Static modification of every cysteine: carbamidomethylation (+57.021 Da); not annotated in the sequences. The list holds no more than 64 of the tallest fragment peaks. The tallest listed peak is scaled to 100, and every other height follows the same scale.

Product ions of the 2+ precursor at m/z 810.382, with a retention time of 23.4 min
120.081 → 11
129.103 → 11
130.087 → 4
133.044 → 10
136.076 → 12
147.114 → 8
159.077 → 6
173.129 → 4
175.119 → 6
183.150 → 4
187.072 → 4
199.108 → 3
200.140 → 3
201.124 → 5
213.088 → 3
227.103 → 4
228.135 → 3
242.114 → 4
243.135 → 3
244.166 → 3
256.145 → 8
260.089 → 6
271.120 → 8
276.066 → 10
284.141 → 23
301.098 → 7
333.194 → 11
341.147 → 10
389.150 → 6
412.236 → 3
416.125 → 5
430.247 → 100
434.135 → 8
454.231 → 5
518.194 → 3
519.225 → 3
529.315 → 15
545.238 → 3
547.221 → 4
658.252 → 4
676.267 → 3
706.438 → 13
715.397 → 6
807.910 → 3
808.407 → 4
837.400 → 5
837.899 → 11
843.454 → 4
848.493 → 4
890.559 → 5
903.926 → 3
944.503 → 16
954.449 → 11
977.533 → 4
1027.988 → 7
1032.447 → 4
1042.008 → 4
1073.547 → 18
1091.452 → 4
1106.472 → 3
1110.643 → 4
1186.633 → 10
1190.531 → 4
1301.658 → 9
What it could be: {"GTCDLETQWVPWK": 0.99}
Mods: only the fixed ones | Calculated mass: 1618.7450 Da | Explained intensity: 64% | Backbone bonds with an ion: 11 of 12 | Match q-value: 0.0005 | Residues the ladder does not order: G1-T2
Identified fragments: y1-H2O (129.103), y1-NH3 (130.087), immonium C(cam) (133.044), y1 (147.114), b2 (159.077), internal-LE (243.135), internal-PW-CO (256.145), internal-CD (276.066), internal-PW (284.141), b3-H2O (301.098), y2 (333.194), internal-CDL (389.150), y3-H2O (412.236), b4-H2O (416.125), y3 (430.247), b4 (434.135), internal-CDLE (518.194), a5 (519.225), y4 (529.315), internal-ETQW (545.238), b5 (547.221), b6-H2O (658.252), b6 (676.267), y5 (715.397), y6 (843.454), y7 (944.503), y8 (1073.547), b9 (1091.452), y9 (1186.633), b10 (1190.531), y10 (1301.658)

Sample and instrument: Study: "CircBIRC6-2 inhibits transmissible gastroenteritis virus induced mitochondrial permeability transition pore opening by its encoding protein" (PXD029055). Organism(s): Sus scrofa domesticus. Sample conditions: strain: IPEC-J2; material: cells; genotype: overexpression of Flag-BIRC6-236aa; treatment: TGEV infection; dose: 1 MOI; time: 12 h after infection; extract: anti-Flag immunoprecipitate. The enzyme used for digestion was trypsin. The mass spectrometer used was Orbitrap Fusion Lumos, with HCD as the fragmentation method.